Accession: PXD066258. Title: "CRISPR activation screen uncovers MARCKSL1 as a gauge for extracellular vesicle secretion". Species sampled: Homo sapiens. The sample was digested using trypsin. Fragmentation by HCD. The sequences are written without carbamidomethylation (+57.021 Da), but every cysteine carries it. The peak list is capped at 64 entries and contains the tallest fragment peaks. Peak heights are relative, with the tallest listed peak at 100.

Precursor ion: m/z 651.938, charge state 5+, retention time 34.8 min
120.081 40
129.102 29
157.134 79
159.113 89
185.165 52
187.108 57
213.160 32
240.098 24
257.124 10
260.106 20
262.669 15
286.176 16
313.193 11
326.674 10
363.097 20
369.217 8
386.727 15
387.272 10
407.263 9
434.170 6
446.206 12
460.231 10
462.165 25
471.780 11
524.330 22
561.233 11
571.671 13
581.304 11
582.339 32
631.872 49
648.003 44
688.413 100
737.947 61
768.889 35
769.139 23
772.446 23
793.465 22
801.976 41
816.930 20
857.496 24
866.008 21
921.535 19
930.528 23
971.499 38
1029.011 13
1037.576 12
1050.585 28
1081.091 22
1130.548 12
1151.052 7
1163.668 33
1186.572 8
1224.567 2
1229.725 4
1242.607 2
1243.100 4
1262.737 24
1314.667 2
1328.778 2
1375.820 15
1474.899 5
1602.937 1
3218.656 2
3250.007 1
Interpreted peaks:
387.272,y3 +VLR
524.330,y4 +H
262.669,y4++
313.193,y5++ +T
772.446,y6 +F
386.727,y6++
471.780,y8++ +GL
971.499,y16++
648.003,y16+++
1029.011,y17++ +D
326.674,b6++
1314.667,b12
1242.607,b22++
157.134,a2
120.081,immonium F
1243.100,b22++ isotope
Best candidate: AISKDHLYGTLDPNTREWTDGLFTHVLR (90%)
Mods: none; Explained intensity: 24%; Backbone bonds with an ion: 8 of 27; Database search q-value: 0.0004; Precursor neutral mass: 3254.654 Da; Order not shown by the fragments: A1-H6, L7-L11, P13-D20, G21-L22, V26-R28